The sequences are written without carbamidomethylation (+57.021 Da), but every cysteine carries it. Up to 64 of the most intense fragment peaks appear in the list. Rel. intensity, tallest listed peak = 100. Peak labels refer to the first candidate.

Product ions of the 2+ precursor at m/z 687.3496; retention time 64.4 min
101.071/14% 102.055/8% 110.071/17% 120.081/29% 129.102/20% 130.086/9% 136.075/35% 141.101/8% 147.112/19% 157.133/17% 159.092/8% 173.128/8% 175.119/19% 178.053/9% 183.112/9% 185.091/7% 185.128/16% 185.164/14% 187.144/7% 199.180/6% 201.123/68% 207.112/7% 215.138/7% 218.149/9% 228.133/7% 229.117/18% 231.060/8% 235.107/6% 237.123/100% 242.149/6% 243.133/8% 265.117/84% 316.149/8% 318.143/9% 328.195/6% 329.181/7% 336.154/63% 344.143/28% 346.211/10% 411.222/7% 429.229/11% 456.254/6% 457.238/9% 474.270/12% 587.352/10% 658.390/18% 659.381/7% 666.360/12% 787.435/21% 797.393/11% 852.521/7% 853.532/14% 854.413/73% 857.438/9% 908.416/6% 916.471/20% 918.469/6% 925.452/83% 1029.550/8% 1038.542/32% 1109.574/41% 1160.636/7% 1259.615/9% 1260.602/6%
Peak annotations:
136.08,imm. Y
157.13,internal AL-CO
175.12,y1
185.13,internal AL
187.14,internal TL-CO
207.11,internal YA-CO
215.14,internal TL
235.11,internal YA
237.12,a2
242.15,internal LAG
265.12,b2
318.14,b3-H2O
336.15,b3
666.36,y5
797.39,y6
854.41,y7
925.45,y8
1038.54,y9
1109.57,y10
Call: TYALAGMNYTLR
Match confidence: high
Other candidates: -
Mods: none; Theoretical neutral mass: 1372.6809 Da; Precursor mass error: +2.7 ppm; Bonds covered: 7 of 11; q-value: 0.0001; Residues whose order the peaks leave open: T1-Y2, N8-L11

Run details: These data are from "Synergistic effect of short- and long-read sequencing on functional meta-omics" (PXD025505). Sample conditions: organism: human gut metagenome; material: feces; clinical group: healthy; extract: protein fraction from sequential DNA/RNA/protein extraction, in-gel tryptic digest. enzyme=trypsin. The instrument in this experiment was Q Exactive HF.